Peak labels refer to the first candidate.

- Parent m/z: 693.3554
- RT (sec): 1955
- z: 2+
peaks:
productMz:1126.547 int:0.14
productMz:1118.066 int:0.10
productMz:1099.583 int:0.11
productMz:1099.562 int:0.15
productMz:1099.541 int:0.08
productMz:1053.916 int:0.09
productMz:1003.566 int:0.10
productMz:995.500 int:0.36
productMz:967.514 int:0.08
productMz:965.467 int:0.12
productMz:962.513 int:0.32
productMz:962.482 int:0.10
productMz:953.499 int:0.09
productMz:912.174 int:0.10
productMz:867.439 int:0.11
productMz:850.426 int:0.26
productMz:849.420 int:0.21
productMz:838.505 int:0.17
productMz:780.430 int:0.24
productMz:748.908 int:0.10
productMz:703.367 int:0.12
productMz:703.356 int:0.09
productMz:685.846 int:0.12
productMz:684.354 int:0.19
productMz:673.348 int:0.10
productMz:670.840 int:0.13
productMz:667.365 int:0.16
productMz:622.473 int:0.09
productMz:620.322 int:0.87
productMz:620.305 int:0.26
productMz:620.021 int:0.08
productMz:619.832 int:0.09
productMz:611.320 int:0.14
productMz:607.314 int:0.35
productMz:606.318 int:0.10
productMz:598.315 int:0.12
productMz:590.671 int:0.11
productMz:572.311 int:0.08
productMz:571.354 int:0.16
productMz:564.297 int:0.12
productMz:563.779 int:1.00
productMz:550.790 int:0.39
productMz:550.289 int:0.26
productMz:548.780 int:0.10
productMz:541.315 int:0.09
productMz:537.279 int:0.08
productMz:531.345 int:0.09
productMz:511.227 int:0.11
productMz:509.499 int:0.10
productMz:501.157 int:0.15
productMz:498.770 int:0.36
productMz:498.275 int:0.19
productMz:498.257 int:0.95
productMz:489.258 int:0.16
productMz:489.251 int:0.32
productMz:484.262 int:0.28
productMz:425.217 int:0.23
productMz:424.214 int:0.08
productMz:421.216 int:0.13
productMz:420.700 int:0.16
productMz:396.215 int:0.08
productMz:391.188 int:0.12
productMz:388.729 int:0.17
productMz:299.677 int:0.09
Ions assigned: 849.420 = y7, 425.217 = y7++, 962.513 = y8 +L, 1099.562 = y9 +H, 550.289 = y9++, 537.279 = b4, 780.430 = b6 +RS, 867.439 = b7 +S, 995.500 = b8 +Q, 498.257 = b8++, 1126.547 = b9 +M, 563.779 = b9++, 620.322 = b10++ +L, 598.315 = y10-NH3++, 850.426 = b7-NH3, 489.251 = b8-H2O++, 611.320 = b10-H2O++, 967.514 = a8, 684.354 = precursor-H2O++
Call: [Acetyl]-MLHLRSSQMLQ
ID confidence: 99%
Mods: acetylation on the N-terminus
Chemical formula: C58H100N18O17S2
Theoretical neutral mass: 1384.6955 Da
Precursor mass error: +0.5 ppm
Share of listed intensity explained: 49%
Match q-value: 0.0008
Precursor neutral mass: 1384.696 Da
Residues the ladder does not order: M1-L2, R5-S6

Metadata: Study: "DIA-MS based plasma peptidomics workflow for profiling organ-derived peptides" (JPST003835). Source species: Mus musculus. Digestion enzyme: none used. Instrument: timsTOF HT.